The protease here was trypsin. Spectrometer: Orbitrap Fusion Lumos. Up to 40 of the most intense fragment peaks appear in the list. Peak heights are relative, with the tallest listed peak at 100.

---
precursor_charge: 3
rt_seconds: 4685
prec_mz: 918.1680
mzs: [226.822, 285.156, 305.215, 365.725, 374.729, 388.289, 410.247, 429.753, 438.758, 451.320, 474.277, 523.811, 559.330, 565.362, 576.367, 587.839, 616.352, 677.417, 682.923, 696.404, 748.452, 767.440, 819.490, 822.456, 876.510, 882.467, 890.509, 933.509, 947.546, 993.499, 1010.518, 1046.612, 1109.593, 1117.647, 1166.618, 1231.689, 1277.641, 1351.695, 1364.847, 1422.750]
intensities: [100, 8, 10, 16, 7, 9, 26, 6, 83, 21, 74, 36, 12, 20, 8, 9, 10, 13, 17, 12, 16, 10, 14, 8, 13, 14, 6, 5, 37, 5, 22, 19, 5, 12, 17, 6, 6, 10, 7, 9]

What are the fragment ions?
285.156  QGV internal
305.215  cleaved tag
451.320  y1
565.362  y2
576.367  b3
677.417  b4
696.404  y3
748.452  b5
767.440  y4
819.490  b6
876.510  b7
882.467  y5
947.546  b8
993.499  y6-NH3
1010.518  y6
1046.612  b9
1109.593  y7
1117.647  b10
1166.618  y8
1231.689  b12
1277.641  y9-NH3
1351.695  y10

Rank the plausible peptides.
[TMTpro]-SLATAAGAVAGGVAGQGVQS[Formyl]AMNK[TMTpro] (90%)

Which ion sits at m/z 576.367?
m/z: 576.367 | Ion: b3 | Description: the first 3 residues (SLA), charge 1+